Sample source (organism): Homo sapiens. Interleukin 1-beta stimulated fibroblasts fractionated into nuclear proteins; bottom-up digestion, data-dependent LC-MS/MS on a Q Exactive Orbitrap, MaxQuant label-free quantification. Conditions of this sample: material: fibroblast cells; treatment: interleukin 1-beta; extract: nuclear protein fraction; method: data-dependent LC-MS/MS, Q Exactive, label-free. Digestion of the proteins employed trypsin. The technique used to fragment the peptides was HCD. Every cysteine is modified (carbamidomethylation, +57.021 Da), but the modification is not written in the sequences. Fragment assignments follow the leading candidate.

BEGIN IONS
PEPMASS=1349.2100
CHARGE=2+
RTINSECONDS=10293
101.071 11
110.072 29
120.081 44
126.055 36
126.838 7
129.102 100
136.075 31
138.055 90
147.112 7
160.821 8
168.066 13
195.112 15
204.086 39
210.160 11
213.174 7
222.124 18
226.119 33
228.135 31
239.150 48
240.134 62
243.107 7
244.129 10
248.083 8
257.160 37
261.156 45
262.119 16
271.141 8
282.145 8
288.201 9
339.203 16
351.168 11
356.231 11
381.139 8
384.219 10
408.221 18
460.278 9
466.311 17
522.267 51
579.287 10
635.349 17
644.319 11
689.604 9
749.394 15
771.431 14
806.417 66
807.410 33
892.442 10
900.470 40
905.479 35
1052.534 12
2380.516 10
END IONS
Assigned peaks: 147.112: y1, 261.156: y2, 408.221: y3, 522.267: y4, 635.349: y5, 749.394: y6, 806.417: y7, 905.479: y8, 1052.534: y9, 257.160: b2, 771.431: b7, 900.470: b8, 129.102: y1-H2O, 244.129: y2-NH3, 239.150: b2-H2O, 240.134: b2-NH3, 466.311: b4-H2O, 228.135: internal-NL, 262.119: internal-FN, 271.141: internal-VGN, 356.231: internal-QKV, 384.219: internal-VGNL, 101.071: imm Q, 120.081: imm F
Call: KQKVEGTEPTTAFNLFVGNLNFNK at M+1
ID confidence: 90%
Chemical formula: C122H190N32O37; Calculated mass: 2695.3970 Da; Share of listed intensity explained: 59%; From protein: Nucleolin (NCL, P19338); Location: 295-318; Species: Homo sapiens; Precursor neutral mass: 2696.405 Da (M+1 peak)